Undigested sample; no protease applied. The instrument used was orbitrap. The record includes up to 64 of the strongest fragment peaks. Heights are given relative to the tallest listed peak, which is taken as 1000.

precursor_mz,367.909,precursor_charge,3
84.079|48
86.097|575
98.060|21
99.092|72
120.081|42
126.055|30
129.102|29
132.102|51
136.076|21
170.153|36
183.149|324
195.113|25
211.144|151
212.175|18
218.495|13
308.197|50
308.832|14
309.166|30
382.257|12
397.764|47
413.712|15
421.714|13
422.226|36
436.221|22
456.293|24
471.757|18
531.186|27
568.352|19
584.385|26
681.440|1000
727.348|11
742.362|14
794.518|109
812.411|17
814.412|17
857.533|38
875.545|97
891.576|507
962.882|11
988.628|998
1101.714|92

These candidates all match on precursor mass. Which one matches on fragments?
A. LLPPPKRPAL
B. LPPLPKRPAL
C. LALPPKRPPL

B, that is, LPPLPKRPAL. Matched b and y ions per candidate: 6 for A, 10 for B and 2 for C.

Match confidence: very high
Peak labels:
- 132.10: y1
- 456.29: y4
- 584.39: y5
- 681.44: y6
- 794.52: y7
- 397.76: y7++
- 891.58: y8
- 988.63: y9
- 211.14: b2
- 308.20: b3
- 183.15: a2
- 1101.71: precursor
- 195.11: int(PP)
- 382.26: int(PKR)
- 86.10: imm L/I